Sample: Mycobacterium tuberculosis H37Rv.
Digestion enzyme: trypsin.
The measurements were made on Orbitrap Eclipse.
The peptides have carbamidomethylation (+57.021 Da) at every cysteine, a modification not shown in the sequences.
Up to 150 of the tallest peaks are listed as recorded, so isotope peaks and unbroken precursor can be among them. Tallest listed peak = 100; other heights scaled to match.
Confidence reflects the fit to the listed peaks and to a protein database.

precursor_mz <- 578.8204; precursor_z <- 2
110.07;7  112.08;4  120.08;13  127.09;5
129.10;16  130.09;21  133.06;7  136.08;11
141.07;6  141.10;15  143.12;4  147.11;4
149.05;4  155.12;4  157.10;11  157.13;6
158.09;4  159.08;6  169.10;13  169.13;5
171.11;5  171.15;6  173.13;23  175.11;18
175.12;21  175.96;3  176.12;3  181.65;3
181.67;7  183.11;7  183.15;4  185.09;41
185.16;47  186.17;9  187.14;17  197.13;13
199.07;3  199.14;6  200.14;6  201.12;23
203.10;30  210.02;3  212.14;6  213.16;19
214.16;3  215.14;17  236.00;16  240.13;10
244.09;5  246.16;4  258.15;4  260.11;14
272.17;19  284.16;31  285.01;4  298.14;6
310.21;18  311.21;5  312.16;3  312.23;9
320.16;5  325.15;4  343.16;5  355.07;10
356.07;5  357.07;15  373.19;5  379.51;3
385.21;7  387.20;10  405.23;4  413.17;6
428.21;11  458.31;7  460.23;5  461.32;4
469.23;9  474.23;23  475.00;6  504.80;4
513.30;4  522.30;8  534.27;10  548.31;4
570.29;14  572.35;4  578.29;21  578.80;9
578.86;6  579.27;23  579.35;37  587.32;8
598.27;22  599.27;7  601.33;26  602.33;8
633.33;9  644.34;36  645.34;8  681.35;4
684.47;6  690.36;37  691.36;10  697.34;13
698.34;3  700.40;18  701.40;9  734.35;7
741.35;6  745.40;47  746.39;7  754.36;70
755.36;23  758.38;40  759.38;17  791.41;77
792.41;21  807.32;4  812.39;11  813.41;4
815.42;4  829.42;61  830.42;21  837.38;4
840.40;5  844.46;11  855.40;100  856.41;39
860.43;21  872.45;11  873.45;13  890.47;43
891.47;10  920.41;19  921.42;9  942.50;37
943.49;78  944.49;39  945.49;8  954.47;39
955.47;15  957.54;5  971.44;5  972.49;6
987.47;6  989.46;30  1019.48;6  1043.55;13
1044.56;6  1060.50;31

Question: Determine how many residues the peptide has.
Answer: 11 amino acid residues.

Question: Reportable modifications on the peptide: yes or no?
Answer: No, there is none to report.

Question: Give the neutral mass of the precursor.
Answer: It comes to 1155.626 Da, via (m/z − 1.00728) × 2.

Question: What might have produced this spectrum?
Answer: LTIANGLSPDR
Probability correct: 99%

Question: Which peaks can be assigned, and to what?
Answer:
- 175.12: y_1+ +R
- 387.20: y_3+ +PD
- 474.23: y_4+ +S
- 587.32: y_5+ +L
- 644.34: y_6+ +G
- 758.38: y_7+ +N
- 829.42: y_8+ +A
- 942.50: y_9+ +I
- 1043.55: y_10+ +T
- 215.14: b_2+ +LT
- 513.30: b_5+ +IAN
- 158.09: y_1-NH3+
- 570.29: y_5-NH3+
- 741.35: y_7-NH3+
- 812.39: y_8-NH3+
- 197.13: b_2-H2O+
- 310.21: b_3-H2O+
- 187.14: a_2+
- 176.12: y_1+ 13C
- 311.21: b_3-H2O+ 13C
- 645.34: y_6+ 13C
- 759.38: y_7+ 13C
- 830.42: y_8+ 13C
- 1044.56: y_10+ 13C

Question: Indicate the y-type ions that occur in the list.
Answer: y1, y3, y4, y5, y6, y7, y8, y9 and y10.